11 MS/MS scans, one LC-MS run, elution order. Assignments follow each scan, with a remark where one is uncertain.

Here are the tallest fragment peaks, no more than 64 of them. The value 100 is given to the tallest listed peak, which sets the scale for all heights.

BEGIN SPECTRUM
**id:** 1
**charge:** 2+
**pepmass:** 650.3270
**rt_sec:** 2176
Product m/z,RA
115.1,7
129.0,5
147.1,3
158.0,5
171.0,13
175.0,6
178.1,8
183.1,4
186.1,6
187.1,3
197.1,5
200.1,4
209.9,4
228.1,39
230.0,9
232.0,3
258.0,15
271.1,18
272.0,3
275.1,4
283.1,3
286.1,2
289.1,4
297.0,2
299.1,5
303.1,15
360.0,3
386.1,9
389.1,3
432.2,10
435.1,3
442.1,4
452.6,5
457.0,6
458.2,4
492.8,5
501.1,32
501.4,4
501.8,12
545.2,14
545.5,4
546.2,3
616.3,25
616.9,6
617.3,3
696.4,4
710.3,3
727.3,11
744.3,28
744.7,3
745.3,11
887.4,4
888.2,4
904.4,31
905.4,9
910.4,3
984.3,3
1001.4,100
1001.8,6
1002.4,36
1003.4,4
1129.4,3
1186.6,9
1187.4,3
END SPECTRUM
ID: LGGAPC[+57.0215]QALEAGR (very high, 99%)
Matched intensity: 64% | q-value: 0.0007
Ions assigned:
  158.0 y1-NH3
  171.0 b2
  175.0 y1
  200.1 a3
  209.9 b3-H2O
  228.1 b3
  232.0 y2
  271.1 a4
  286.1 y3-NH3
  299.1 b4
  303.1 y3
  432.2 y4
  452.6 y8 2+
  501.1 y9 2+
  545.2 y5
  616.3 y6
  727.3 y7-NH3
  744.3 y7
  887.4 y8-NH3
  904.4 y8
  905.4 y8 M+1
  984.3 y9-NH3
  1001.4 y9
  1129.4 y11
  1186.6 y12
  1187.4 y12 M+1

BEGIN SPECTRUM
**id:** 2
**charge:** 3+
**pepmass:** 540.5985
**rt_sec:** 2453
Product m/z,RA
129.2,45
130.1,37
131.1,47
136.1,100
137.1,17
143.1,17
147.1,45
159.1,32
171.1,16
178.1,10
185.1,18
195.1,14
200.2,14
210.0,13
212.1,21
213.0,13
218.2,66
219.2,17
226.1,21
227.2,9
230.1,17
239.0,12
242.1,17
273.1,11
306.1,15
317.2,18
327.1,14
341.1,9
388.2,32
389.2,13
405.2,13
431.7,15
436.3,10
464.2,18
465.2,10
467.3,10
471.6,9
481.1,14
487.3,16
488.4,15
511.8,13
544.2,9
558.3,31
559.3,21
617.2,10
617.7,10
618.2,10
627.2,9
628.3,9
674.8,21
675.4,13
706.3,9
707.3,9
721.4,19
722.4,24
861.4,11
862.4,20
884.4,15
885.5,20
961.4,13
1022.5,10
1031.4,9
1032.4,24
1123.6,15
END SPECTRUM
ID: [+43.0058]-DNPQTHYYAVAVAK (moderate, 65%)
Ions assigned:
  129.2 y1-H2O
  131.1 a1
  136.1 immonium Y
  147.1 y1
  159.1 b1
  200.2 y2-H2O
  218.2 y2
  273.1 b2
  317.2 y3
  388.2 y4
  481.1 b4-NH3
  487.3 y5
  558.3 y6
  721.4 y7
  884.4 y8

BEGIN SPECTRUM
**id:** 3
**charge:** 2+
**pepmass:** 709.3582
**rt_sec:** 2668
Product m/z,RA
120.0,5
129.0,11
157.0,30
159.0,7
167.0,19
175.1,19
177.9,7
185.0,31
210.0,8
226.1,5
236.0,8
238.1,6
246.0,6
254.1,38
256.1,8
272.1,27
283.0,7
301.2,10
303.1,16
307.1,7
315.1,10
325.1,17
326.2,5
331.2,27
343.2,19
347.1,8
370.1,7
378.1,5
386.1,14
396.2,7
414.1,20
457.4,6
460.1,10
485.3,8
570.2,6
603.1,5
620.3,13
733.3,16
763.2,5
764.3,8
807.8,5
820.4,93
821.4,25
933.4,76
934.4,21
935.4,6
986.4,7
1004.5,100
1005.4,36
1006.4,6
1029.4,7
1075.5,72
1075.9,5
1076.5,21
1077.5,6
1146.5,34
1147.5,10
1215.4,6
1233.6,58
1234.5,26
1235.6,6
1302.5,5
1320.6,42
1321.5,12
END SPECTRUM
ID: PSSAAALSLC[+57.0215]EGVR (very high, 99%)
Matched intensity: 80% | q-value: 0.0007
Ions assigned:
  157.0 a2 or y1-H2O
  167.0 b2-H2O
  175.1 y1
  185.0 b2
  254.1 b3-H2O
  256.1 y2-H2O
  272.1 b3
  315.1 a4
  325.1 b4-H2O
  331.2 y3
  343.2 b4
  386.1 a5
  396.2 b5-H2O
  414.1 b5
  460.1 y4
  485.3 b6
  620.3 y5
  733.3 y6
  820.4 y7
  821.4 y7 M+1
  933.4 y8
  934.4 y8 M+1
  1004.5 y9
  1005.4 y9 M+1
  1075.5 y10
  1146.5 y11
  1147.5 y11 M+1
  1233.6 y12
  1234.5 y12 M+1
  1302.5 y13-H2O
  1320.6 y13
  1321.5 y13 M+1

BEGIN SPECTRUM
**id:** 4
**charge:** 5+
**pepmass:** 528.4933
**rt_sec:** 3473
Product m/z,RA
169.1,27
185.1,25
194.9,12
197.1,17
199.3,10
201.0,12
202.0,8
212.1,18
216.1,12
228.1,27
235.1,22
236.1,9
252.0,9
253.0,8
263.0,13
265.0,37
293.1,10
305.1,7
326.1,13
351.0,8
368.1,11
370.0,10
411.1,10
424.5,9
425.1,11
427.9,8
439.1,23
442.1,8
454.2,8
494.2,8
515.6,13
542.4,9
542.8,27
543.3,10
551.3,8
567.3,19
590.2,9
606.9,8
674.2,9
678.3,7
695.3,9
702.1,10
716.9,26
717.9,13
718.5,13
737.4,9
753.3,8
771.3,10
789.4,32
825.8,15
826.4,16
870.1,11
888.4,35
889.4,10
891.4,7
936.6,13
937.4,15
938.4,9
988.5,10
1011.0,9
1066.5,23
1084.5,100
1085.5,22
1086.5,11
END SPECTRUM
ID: GGLVYEAGLKPNNLKPVVAEFHGTK (very high, 99%)
Matched intensity: 32% | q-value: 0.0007
Ions assigned:
  228.1 b3
  305.1 y3
  425.1 y4-NH3
  442.1 y4
  494.2 y9 2+
  606.9 y11 2+
  674.2 y19 3+
  718.5 y6
  771.3 y7-H2O or y21 3+
  789.4 y7
  826.4 b16 2+ or y15 2+
  888.4 y8
  889.4 y8 M+1
  988.5 b10
  1011.0 y19 2+
  1084.5 y10

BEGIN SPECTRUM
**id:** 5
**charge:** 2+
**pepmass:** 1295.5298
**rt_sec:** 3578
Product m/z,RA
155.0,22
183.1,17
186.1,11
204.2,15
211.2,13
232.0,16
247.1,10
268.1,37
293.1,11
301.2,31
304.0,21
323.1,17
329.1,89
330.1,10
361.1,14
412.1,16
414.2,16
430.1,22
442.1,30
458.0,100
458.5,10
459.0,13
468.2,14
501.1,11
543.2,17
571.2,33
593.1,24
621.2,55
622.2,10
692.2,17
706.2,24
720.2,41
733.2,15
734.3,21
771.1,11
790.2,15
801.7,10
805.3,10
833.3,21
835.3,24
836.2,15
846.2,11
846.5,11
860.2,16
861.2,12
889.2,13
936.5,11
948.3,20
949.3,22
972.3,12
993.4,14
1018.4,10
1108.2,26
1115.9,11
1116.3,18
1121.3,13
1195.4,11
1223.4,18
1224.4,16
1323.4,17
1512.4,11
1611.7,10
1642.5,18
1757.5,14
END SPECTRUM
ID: not identified

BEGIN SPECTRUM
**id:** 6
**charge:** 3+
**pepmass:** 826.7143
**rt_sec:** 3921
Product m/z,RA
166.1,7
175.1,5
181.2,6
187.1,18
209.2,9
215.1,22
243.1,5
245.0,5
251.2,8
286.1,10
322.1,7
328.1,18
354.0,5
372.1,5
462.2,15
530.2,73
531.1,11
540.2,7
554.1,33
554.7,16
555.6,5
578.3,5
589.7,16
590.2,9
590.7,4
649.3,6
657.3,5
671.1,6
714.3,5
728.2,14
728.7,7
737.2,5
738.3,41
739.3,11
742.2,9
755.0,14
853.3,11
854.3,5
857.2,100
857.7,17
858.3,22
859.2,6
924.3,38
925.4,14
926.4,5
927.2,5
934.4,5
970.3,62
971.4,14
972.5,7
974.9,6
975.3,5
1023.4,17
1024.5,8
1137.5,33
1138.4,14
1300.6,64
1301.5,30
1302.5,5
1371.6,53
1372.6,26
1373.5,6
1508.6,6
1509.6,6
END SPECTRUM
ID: M[+15.9949]IATD[-18.0106]PDDIHAYNVADFESLSR (moderate, 65%); else M[+15.9949]IAT[-18.0106]DPDDIHAYNVADFESLSR (very low, 15%)
Localization is not certain.
Ions assigned, assuming the first:
  175.1 y1
  243.1 b2-H2O
  245.0 y2-NH3
  462.2 y4
  530.2 b5
  531.1 b5 M+1
  554.1 b10 2+
  589.7 b11 2+
  671.1 b12 2+
  714.3 a7
  728.2 b13 2+
  738.3 y6
  739.3 y6 M+1
  742.2 b7
  755.0 y13 2+
  853.3 y7
  854.3 y7 M+1
  857.2 b8
  924.3 y8
  925.4 y8 M+1
  970.3 b9
  971.4 b9 M+1
  974.9 y17 2+
  1023.4 y9
  1024.5 y9 M+1
  1137.5 y10
  1138.4 y10 M+1
  1300.6 y11
  1301.5 y11 M+1
  1371.6 y12
  1372.6 y12 M+1
  1508.6 y13
  1509.6 y13 M+1

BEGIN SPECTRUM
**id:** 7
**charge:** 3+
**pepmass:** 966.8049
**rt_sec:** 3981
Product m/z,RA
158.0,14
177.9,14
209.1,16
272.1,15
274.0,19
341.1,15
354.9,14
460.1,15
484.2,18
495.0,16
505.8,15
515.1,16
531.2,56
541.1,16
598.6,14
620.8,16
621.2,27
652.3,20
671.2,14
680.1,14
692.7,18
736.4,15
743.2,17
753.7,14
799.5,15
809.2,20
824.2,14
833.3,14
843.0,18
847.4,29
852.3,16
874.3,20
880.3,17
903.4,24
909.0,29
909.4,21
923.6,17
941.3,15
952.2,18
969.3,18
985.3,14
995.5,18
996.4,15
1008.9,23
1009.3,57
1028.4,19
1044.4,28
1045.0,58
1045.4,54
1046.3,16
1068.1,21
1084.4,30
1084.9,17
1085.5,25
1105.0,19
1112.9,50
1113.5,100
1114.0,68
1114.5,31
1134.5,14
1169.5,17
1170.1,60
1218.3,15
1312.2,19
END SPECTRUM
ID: GDEGSLLHATAC[+57.0215]SLEDRPLLTEPC[+57.0215]VR isolated at M+2 (very high, 99%)
Matched intensity: 40% | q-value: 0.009
Ions assigned:
  158.0 y1-NH3
  274.0 a3 or y2
  341.1 b4-H2O
  531.2 y4
  541.1 b6-H2O
  620.8 y10 2+
  743.2 y6-H2O
  799.5 y13 2+
  809.2 b8
  843.0 y14 2+
  852.3 a9
  874.3 y7
  880.3 b9
  909.0 y24 3+
  1009.3 y17 2+
  1045.0 y18 2+
  1084.4 y9
  1113.5 y19 2+
  1170.1 y20 2+
  1312.2 b24 2+

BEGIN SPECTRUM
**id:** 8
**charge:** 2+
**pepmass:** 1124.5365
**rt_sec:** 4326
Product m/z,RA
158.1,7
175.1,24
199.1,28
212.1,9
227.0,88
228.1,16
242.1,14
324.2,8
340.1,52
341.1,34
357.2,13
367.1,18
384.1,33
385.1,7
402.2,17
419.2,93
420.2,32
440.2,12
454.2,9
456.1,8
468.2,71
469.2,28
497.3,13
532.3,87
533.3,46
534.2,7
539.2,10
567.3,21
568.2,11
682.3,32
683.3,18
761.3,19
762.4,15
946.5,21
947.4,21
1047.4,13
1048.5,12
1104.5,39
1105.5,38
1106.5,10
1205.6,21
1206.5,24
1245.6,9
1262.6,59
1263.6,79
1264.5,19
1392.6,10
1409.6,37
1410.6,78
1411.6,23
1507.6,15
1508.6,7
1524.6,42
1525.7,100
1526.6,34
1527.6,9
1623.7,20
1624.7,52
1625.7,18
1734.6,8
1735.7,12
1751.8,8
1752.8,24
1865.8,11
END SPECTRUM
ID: [+43.0058]-NPELQVDFGTGTGQGGDIPFR (low, 50%)
Ions assigned:
  175.1 y1
  227.0 a2
  367.1 b3-NH3
  384.1 b3
  385.1 b3 M+1
  402.2 y3-NH3
  419.2 y3
  420.2 y3 M+1
  497.3 b4
  532.3 y4
  761.3 y7
  946.5 y9
  1047.4 y10
  1104.5 y11
  1205.6 y12
  1245.6 y13-NH3
  1262.6 y13
  1392.6 y14-NH3
  1409.6 y14
  1507.6 y15-NH3
  1508.6 y15-NH3 M+1
  1524.6 y15
  1623.7 y16
  1751.8 y17

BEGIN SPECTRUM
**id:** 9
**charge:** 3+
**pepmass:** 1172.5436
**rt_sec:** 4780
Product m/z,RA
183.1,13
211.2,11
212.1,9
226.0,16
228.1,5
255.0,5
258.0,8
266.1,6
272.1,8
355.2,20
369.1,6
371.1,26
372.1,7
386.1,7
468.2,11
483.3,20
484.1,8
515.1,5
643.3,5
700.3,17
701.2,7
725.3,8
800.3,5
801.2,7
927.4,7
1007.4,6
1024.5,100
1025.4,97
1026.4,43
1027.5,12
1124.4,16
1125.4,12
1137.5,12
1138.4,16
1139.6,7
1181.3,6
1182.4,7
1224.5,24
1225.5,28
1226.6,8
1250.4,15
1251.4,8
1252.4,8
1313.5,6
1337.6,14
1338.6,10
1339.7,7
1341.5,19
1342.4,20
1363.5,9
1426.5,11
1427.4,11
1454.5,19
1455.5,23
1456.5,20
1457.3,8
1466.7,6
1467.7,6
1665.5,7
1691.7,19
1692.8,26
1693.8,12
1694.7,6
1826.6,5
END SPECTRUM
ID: HQC[+57.0215]TC[+57.0215]ID[-18.0106]GAVGC[+57.0215]IPLC[+57.0215]PQELSLPNLGC[+57.0215]PNPR (high, 85%)
Matched intensity: 39% | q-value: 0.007
Ions assigned:
  266.1 b2
  272.1 y2
  369.1 y3-NH3
  386.1 y3
  483.3 y4
  484.1 y4 M+1
  643.3 y5
  700.3 y6
  701.2 y6 M+1
  800.3 b6
  927.4 y8
  1024.5 y9
  1124.4 b10
  1125.4 b10 M+1
  1137.5 y10
  1224.5 y11
  1313.5 a12
  1337.6 y12
  1338.6 y12 M+1
  1341.5 b12
  1426.5 a13
  1454.5 b13
  1466.7 y13
  1467.7 y13 M+1
  1691.7 y15

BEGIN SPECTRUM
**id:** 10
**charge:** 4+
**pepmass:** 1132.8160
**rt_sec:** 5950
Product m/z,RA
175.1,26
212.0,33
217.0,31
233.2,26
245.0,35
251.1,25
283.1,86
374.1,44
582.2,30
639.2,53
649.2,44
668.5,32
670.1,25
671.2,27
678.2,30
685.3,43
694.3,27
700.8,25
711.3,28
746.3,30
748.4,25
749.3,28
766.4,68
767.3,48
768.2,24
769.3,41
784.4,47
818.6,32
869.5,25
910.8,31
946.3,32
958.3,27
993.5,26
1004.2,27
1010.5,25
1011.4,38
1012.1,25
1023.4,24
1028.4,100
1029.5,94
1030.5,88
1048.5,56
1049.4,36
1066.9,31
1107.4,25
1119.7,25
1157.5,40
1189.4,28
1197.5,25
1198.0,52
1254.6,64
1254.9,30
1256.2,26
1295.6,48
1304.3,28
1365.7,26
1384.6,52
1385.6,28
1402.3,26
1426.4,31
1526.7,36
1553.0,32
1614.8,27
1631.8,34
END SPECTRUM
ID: LHTDAFVPGQPFELQ[-17.0265]FLVLENEYQVFVNNKPIC[+57.0215]QFAHR (very low, 15%); else LHTDAFVPGQ[-17.0265]PFELQFLVLENEYQVFVNNKPIC[+57.0215]QFAHR (very low, 10%); else LHTDAFVPGQPFELQFLVLEN[-17.0265]EYQVFVNNKPIC[+57.0215]QFAHR (very low, 10%)
Localization is not certain.
Ions assigned, assuming the first:
  175.1 y1
  233.2 b2-H2O
  251.1 b2
  582.2 b11 2+
  685.3 b6
  766.4 b7-H2O
  784.4 b7
  818.6 y6
  1010.5 y8-H2O
  1012.1 b18 2+
  1028.4 y8
  1048.5 b10-H2O
  1049.4 b10-H2O M+1
  1254.6 b22 2+
  1384.6 y11
  1385.6 y11 M+1

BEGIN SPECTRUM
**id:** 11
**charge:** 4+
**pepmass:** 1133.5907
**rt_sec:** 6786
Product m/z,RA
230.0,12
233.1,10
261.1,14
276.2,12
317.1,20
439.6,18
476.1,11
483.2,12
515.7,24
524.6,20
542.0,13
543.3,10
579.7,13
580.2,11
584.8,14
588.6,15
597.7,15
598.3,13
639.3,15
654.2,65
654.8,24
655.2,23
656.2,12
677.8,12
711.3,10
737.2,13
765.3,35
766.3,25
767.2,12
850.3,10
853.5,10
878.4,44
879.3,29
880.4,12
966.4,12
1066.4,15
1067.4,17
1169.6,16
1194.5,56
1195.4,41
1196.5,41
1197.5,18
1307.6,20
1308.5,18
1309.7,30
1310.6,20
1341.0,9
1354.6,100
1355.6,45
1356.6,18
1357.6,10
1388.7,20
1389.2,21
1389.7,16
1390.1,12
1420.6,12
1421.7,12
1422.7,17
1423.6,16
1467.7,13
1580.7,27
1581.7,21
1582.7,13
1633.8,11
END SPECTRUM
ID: unassigned

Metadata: The protein sample was treated with trypsin for digestion. The method of fragmentation was HCD. The fragment scans are low resolution (about ±0.5 m/z).